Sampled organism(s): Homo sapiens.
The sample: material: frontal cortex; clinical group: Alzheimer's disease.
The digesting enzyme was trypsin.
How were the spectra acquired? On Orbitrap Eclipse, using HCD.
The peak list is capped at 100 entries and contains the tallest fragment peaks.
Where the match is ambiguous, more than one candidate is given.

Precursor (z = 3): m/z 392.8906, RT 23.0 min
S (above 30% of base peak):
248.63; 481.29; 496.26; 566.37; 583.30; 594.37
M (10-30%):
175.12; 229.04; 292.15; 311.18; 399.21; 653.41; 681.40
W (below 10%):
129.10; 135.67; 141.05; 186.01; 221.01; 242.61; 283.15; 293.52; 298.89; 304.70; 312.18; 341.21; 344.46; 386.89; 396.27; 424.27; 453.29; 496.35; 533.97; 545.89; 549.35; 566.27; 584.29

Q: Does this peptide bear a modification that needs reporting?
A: No, none.

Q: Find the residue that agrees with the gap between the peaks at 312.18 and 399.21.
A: Taking the difference yields 87.03, in agreement with serine (S), residue mass 87.03.

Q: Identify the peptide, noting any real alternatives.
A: RPGIGLSPSHR
Confidence in the match: 99%
Lower-ranked matches: -

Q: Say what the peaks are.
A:
y1 175.12
y2 312.18
y3 399.21
y4 496.26
y4 2+ 248.63
y5 583.30
y5 2+ 292.15
b3 311.18
b4 424.27
b5 481.29
b6 594.37
b7 681.40
b7 2+ 341.21
y5-NH3 566.27
y5-H2O 2+ 283.15
a4 396.27
a5 453.29
a6 566.37
a7 653.41
p-H2O 3+ 386.89

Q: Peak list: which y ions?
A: y1, y2, y3, y4 and y5.